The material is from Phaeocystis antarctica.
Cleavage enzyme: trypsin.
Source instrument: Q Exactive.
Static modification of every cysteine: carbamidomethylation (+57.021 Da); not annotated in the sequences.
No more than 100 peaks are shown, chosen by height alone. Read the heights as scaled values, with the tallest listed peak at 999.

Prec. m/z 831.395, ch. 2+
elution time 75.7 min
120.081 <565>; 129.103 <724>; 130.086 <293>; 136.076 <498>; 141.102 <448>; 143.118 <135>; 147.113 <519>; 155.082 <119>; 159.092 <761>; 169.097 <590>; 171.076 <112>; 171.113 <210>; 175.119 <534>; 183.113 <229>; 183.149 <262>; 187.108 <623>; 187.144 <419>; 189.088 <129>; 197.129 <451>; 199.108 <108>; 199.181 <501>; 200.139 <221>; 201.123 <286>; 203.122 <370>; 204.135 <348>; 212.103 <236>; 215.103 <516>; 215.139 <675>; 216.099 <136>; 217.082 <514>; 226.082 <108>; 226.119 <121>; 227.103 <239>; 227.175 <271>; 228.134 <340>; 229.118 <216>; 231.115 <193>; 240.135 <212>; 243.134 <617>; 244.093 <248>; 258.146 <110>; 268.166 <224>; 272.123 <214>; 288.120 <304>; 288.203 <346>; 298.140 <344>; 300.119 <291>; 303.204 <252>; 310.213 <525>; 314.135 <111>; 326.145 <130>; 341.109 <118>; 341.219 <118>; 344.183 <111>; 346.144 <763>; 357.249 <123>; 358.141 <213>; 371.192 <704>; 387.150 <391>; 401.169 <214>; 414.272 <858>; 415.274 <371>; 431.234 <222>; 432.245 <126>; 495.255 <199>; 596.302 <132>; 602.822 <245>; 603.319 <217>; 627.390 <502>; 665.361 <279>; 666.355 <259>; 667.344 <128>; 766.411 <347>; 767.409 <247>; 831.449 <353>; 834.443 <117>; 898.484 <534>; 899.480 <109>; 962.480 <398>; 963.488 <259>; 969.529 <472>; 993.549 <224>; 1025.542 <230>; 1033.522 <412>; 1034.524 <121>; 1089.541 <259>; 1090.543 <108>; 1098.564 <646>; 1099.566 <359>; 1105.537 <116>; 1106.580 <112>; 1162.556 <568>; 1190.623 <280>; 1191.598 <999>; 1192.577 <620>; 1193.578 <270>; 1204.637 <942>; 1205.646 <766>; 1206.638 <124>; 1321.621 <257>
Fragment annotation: 147.113 is y_1+, 204.135 is y_2+, 303.204 is y_3+, 1105.537 is y_10+, 1192.577 is y_11+, 1321.621 is y_12+, 129.103 is y_1-H2O+, 130.086 is y_1-NH3+, 187.108 is y_2-NH3+, 155.082 is b_2-H2O+, 159.092 is immonium W, 1193.578 is y_11+ 13C
Proposed sequence: ATPAESDGAIMEWVGK
Probability correct: 0.90
Calculated monoisotopic mass: 1660.7767 Da; Explained intensity: 15%; Backbone bonds with an ion: 6 of 15; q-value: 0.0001; Protein match: W2 domain-containing protein (PANT1444_LOCUS10982, A0A7S0EN83); Protein's organism: Phaeocystis antarctica; Order taken from the database: A1-A4, D7-W13